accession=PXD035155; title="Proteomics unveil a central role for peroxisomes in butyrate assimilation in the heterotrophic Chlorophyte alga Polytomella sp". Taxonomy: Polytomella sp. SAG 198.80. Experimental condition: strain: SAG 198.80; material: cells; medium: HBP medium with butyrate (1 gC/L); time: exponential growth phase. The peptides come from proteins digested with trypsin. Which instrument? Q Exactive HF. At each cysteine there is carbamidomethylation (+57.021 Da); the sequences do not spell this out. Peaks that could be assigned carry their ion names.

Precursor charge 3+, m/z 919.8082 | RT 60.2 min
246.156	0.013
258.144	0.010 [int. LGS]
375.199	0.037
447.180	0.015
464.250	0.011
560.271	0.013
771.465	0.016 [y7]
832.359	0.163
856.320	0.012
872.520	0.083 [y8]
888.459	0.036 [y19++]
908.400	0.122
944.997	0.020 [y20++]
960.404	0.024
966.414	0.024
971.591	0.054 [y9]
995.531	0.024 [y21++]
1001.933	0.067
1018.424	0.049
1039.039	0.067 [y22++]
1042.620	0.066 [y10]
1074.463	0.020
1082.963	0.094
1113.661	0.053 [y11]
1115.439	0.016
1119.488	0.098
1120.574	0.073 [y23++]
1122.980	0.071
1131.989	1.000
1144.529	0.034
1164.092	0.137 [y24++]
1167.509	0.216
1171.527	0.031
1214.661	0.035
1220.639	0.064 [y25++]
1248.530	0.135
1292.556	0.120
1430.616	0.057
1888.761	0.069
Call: VAM[Oxidation]LSYSTLGSGAGPDVAAVTEAIAIVR and a sodium ion in place of a proton (+21.982 Da), position not fixed by the fragments
Chance of being right: 40%
Next best: other 60%